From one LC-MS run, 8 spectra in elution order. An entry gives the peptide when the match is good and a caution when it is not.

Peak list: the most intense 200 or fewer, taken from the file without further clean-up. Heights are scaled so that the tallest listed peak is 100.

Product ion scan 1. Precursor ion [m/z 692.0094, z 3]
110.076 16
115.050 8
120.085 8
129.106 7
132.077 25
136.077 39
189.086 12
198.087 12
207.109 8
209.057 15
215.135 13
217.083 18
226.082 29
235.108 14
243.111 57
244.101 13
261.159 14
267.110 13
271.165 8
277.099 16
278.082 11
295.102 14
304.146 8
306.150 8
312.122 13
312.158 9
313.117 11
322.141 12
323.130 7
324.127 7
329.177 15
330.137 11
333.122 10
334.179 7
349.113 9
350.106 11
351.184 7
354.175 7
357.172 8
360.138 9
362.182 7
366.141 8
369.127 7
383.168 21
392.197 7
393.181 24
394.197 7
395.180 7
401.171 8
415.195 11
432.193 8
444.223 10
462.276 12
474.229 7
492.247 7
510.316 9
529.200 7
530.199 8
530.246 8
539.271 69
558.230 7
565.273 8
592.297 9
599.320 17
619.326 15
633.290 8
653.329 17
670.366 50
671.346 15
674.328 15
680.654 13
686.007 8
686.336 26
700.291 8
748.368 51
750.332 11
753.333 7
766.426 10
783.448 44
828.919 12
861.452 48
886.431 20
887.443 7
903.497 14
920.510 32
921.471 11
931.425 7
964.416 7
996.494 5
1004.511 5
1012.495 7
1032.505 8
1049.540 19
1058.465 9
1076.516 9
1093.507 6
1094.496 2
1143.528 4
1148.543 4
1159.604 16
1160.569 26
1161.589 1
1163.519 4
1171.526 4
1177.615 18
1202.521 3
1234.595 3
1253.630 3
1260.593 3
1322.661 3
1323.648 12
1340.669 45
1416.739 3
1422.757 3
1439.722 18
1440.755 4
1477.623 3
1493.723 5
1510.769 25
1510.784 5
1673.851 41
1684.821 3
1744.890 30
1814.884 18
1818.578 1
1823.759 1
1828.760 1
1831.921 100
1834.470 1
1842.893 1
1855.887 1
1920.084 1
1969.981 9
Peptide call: NQSAYAVYQEHLANRPVN (prob. 99%)
Elemental formula: C90H136N28O29; Calculated monoisotopic mass: 2073.0028 Da; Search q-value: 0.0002
Peak labels: 115.050 y1-H2O | 136.077 imm. Y | 226.082 b2-NH3 | 235.108 internal AY | 243.111 b2 | 267.110 internal EH | 312.158 y3-NH3 | 313.117 b3-NH3 | 322.141 internal SAY | 329.177 y3 | 330.137 b3 | 334.179 internal YAV | 383.168 b4-H2O | 401.171 b4 | 558.230 internal YQEH | 599.320 y5 | 653.329 y6-NH3 | 670.366 y6 | 686.007 parent-H2O^3+ | 686.336 parent-NH3^3+ | 766.426 y7-NH3 | 783.448 y7 | 828.919 y14-NH3^2+ | 903.497 y8-NH3 | 920.510 y8 | 1032.505 y9-NH3 | 1049.540 y9 | 1159.604 y10-H2O | 1160.569 y10-NH3 | 1177.615 y10 | 1322.661 y11-H2O | 1323.648 y11-NH3 | 1340.669 y11 | 1439.722 y12 | 1493.723 y13-NH3 | 1510.769 y13 | 1673.851 y14 | 1744.890 y15 | 1814.884 y16-NH3 | 1831.921 y16 | 1842.893 b16

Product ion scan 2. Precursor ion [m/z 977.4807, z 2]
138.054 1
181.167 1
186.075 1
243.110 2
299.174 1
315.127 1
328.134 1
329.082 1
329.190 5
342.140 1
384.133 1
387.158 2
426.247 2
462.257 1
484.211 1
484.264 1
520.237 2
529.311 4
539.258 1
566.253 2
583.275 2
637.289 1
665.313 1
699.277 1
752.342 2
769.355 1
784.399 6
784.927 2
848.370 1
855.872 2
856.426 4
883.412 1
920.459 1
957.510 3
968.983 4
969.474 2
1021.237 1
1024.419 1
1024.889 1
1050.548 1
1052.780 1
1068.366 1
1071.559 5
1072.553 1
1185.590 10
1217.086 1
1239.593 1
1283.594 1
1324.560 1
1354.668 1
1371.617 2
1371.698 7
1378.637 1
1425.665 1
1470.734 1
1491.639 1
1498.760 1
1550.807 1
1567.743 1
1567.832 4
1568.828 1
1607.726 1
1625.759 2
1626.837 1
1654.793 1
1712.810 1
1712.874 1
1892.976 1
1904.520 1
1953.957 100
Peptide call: NQGSPVWNNNNSLTVGPR (prob. 99%)
Elemental formula: C82H128N28O28; Calculated monoisotopic mass: 1952.9453 Da; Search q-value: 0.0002
Peak labels: 243.110 b2 | 329.190 y3 | 387.158 b4 | 484.211 b5 | 529.311 y5 | 566.253 b6-NH3 | 583.275 b6 | 752.342 b7-NH3 | 769.355 b7 | 784.399 y14^2+ | 856.426 y16^2+ | 883.412 b8 | 920.459 y17^2+ | 957.510 y9 | 968.983 parent-NH3^2+ | 1071.559 y10 | 1072.553 y10 13C | 1185.590 y11 | 1354.668 y12-NH3 | 1371.698 y12 | 1425.665 b13 | 1470.734 y13 | 1607.726 b15-H2O | 1625.759 b15 | 1654.793 y15 | 1953.957 parent

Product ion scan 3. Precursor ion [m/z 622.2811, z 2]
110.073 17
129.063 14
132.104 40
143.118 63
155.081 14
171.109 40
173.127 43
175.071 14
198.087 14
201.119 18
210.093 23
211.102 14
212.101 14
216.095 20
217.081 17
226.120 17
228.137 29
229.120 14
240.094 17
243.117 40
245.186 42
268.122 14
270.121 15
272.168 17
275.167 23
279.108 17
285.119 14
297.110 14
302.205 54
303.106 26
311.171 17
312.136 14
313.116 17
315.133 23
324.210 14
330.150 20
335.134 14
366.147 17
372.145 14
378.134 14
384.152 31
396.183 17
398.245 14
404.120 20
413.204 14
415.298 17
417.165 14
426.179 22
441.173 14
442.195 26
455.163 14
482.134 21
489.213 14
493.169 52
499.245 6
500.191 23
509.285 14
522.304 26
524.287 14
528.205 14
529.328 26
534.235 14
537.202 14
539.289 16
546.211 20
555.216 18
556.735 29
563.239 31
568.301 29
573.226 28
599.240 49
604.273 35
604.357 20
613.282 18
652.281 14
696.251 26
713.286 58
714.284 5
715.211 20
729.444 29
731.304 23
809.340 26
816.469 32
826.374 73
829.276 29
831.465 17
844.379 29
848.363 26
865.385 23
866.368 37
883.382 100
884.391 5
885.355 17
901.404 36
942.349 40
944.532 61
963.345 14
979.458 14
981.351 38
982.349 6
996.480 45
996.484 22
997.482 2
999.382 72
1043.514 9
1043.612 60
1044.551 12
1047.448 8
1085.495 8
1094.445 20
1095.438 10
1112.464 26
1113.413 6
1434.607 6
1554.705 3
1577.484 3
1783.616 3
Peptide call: GTS(ph)SSSQNIGLL (prob. 30%); alternatively GTSS(ph)SSQNIGLL (prob. 30%); alternatively GT(ph)SSSSQNIGLL (prob. 15%); alternatively GTSSS(ph)SQNIGLL (prob. 10%)
Peak labels for the first candidate: 132.104 y1 | 245.186 y2 | 302.205 y3 | 315.133 b4-H3PO4 | 415.298 y4 | 482.134 b5-H2O | 529.328 y5 | 613.282 parent-H2O^2+ | 731.304 b8-H3PO4 | 829.276 b8 | 831.465 y8 | 844.379 b9-H3PO4 | 901.404 b10-H3PO4 | 942.349 b9 | 981.351 b10-H2O | 982.349 b10-H2O 13C | 999.382 b10 | 1085.495 y10 | 1094.445 b11-H2O | 1112.464 b11

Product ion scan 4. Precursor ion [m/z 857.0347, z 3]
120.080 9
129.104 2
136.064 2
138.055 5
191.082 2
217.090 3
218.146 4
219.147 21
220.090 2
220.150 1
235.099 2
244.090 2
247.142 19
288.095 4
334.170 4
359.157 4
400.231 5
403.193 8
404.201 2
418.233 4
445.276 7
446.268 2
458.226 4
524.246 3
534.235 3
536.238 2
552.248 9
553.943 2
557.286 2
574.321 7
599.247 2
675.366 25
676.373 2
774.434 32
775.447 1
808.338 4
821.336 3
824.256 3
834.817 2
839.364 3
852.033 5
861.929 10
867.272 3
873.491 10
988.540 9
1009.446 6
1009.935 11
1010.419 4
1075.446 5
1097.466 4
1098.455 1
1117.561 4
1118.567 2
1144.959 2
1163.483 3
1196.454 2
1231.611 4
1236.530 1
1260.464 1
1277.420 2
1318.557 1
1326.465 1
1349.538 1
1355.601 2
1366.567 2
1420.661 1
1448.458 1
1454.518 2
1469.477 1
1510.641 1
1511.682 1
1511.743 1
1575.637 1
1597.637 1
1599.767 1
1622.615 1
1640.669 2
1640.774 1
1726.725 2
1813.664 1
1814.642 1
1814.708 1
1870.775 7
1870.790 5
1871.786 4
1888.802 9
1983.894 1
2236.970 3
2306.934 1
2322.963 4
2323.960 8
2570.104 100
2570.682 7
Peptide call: VFSSMFGSSC(gsh)NEDVVTEQVAK (prob. 85%)
Elemental formula: C106H165N27O41S3; Calculated monoisotopic mass: 2568.0818 Da; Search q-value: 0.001
Peak labels: 120.080 imm. F | 129.104 y1-H2O | 218.146 y2 | 219.147 a2 | 220.150 a2 13C | 247.142 b2 | 334.170 b3 | 359.157 internal TEQ | 403.193 b4-H2O | 445.276 y4 | 458.226 internal VTEQ | 534.235 b5-H2O | 552.248 b5 | 557.286 y5-NH3 | 574.321 y5 | 675.366 y6 | 676.373 y6 13C | 774.434 y7 | 873.491 y8 | 988.540 y9 | 1009.446 y16^2+ | 1117.561 y10 | 1118.567 y10 13C | 1231.611 y11 | 1726.725 y13 | 1870.775 y15 | 1871.786 y15 13C | 2322.963 y19 | 2323.960 y19 13C

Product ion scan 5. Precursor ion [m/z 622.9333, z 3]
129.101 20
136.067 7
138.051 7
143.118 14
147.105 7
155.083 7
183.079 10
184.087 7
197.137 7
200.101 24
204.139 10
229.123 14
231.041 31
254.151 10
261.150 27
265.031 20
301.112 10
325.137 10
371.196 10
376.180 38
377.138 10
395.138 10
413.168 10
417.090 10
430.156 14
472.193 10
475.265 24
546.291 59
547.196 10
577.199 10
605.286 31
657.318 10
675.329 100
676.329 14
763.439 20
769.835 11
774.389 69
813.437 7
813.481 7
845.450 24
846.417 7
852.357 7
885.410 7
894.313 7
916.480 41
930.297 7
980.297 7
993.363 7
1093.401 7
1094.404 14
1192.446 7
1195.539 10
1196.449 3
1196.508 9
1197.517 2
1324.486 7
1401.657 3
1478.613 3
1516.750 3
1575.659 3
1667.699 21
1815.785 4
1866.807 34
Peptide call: AQDDIC(gsh)AAVEAVDGGK (prob. 90%)
Elemental formula: C73H119N21O32S2; Calculated monoisotopic mass: 1865.7771 Da; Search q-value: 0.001
Peak labels: 129.101 y1-H2O | 183.079 b2-NH3 | 200.101 b2 | 229.123 y5-H2O^2+ | 261.150 y3 | 376.180 y4 | 430.156 b4 | 546.291 y6 | 657.318 y7-H2O | 675.329 y7 | 676.329 y7 13C | 774.389 y8 | 845.450 y9 | 916.480 y10 | 1093.401 b8 | 1192.446 b9 | 1667.699 y14

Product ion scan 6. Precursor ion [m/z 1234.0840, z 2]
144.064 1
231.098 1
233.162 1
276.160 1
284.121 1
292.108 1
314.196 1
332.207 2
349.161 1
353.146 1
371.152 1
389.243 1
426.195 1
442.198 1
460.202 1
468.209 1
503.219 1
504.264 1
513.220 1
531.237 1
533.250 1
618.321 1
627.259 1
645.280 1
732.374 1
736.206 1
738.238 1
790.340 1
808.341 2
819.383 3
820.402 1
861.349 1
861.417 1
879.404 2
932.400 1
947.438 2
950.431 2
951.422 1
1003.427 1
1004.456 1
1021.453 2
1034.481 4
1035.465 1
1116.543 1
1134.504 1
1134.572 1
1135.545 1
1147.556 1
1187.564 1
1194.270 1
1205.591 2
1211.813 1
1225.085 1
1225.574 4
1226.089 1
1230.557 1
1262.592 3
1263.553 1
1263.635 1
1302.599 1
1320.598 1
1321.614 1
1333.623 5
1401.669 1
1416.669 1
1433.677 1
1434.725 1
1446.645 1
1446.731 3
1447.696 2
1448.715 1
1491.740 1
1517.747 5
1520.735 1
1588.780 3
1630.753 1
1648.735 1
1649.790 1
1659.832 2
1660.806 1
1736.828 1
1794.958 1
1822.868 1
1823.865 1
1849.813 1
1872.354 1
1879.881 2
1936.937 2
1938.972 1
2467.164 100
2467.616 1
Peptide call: SAETAAGGYAAALADLSQSNNDLEK (prob. 99%)
Elemental formula: C102H163N29O42; Calculated monoisotopic mass: 2466.1510 Da; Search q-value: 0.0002
Peak labels: 276.160 y2 | 371.152 b4-H2O | 389.243 y3 | 442.198 b5-H2O | 460.202 b5 | 504.264 y4 | 513.220 b6-H2O | 531.237 b6 | 618.321 y5 | 645.280 b8 | 790.340 b9-H2O | 808.341 b9 | 819.383 y7 | 932.400 b11-H2O | 947.438 y8 | 950.431 b11 | 1021.453 b12 | 1034.481 y9 | 1116.543 b13-H2O | 1147.556 y10 | 1187.564 b14-H2O | 1205.591 b14 | 1225.085 parent-H2O^2+ | 1225.574 parent-NH3^2+ | 1262.592 y11 | 1302.599 b15-H2O | 1320.598 b15 | 1333.623 y12 | 1433.677 b16 | 1446.731 y13 | 1517.747 y14 | 1520.735 b17 | 1588.780 y15 | 1630.753 b18-H2O | 1659.832 y16 | 1822.868 y17 | 1823.865 y17 13C | 1879.881 y18 | 1936.937 y19 | 2467.164 parent

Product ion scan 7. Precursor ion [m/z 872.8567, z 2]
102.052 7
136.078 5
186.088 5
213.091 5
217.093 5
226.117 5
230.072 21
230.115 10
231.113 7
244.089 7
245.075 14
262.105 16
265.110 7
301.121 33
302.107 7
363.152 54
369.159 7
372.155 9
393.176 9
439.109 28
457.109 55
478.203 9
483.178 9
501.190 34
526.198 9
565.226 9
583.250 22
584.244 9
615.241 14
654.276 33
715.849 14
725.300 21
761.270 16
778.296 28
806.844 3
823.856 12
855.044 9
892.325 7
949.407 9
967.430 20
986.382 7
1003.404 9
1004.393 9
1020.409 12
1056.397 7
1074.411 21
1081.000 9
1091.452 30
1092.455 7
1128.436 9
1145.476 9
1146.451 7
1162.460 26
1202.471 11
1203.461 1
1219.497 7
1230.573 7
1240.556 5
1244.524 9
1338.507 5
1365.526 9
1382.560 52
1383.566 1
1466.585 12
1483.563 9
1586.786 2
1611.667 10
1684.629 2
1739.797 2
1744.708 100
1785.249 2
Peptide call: DNAAENYNQAAGYTQD (prob. 99%)
Elemental formula: C71H101N21O31; Calculated monoisotopic mass: 1743.6972 Da; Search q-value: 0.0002
Peak labels: 136.078 imm. Y | 186.088 internal NA | 230.115 internal TQ | 244.089 y2-H2O | 245.075 y2-NH3 | 262.105 y2 | 301.121 b3 | 363.152 y3 | 372.155 b4 | 393.176 internal YTQ | 483.178 b5-H2O | 501.190 b5 | 565.226 y5-H2O | 615.241 b6 | 654.276 y6 | 725.300 y7 | 761.270 b7-NH3 | 778.296 b7 | 949.407 y9-H2O | 967.430 y9 | 1020.409 b9 | 1074.411 b10-NH3 | 1091.452 b10 | 1092.455 b10 13C | 1145.476 b11-NH3 | 1162.460 b11 | 1202.471 b12-NH3 | 1219.497 b12 | 1244.524 y11 | 1365.526 b13-NH3 | 1382.560 b13 | 1383.566 b13 13C | 1466.585 b14-NH3 | 1611.667 b15 | 1744.708 parent

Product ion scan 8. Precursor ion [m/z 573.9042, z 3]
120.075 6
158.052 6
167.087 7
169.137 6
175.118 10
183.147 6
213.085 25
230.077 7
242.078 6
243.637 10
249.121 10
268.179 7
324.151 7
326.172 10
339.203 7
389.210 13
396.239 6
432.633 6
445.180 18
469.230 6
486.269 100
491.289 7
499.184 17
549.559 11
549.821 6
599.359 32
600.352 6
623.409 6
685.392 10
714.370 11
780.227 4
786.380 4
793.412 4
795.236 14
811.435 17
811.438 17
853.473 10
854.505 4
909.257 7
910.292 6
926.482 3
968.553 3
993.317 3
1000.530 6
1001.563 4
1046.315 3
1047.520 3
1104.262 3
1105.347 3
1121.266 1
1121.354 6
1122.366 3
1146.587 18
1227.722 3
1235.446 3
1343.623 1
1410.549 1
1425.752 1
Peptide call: GC(gsh)DVDNPDIPVDR (prob. 85%)
Elemental formula: C67H106N20O29S2; Calculated monoisotopic mass: 1718.6876 Da; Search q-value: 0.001
Peak labels: 175.118 y1 | 230.077 internal DN | 243.637 y4^2+ | 326.172 internal PDI | 389.210 y3 | 486.269 y4 | 599.359 y5 | 714.370 y6 | 793.412 y7-H2O | 795.236 b5 | 811.435 y7 | 909.257 b6 | 1121.354 b8 | 1122.366 b8 13C

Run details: The study looks for phosphoproteins that act downstream of SnRK2 protein kinases in abscisic acid (ABA) signalling in the moss Physcomitrella patens. Phosphoproteomes of a SnRK2 quadruple knockout mutant were measured by label-free LC-MS/MS, presumably alongside wild type. Digestion: trypsin. The instrument was TripleTOF 5600.